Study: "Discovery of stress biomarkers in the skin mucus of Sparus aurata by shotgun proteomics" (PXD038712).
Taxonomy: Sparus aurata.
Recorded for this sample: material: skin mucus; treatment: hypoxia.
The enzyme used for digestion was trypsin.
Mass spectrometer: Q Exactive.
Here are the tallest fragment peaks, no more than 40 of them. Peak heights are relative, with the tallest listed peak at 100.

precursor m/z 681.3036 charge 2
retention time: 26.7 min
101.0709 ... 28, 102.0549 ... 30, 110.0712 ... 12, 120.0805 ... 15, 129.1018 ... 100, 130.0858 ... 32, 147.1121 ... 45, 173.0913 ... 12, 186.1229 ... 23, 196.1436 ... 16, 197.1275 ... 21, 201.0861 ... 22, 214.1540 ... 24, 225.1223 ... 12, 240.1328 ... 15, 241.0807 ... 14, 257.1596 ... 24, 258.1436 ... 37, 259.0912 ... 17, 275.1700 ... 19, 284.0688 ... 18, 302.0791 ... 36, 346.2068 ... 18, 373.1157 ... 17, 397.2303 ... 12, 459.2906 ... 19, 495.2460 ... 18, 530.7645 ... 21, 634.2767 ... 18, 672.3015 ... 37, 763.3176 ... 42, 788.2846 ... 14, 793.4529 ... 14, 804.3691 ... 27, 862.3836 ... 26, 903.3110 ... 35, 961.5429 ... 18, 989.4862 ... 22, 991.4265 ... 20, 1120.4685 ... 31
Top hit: C[+39.9949]SAAGKDDDLAQK
Confidence in the match: 70%
Close rivals: nothing close
Ions assigned: 147.1121 -> y1, 275.1700 -> y2, 346.2068 -> y3, 459.2906 -> y4, 804.3691 -> y7, 989.4862 -> y9, 495.2460 -> y9²⁺, 530.7645 -> y10²⁺, 302.0791 -> b3, 373.1157 -> b4, 788.2846 -> b8, 903.3110 -> b9, 129.1018 -> y1-H2O, 130.0858 -> y1-NH3, 257.1596 -> y2-H2O, 258.1436 -> y2-NH3, 284.0688 -> b3-H2O, 672.3015 -> prec-H2O²⁺, 186.1229 -> int GK, 101.0709 -> immonium Q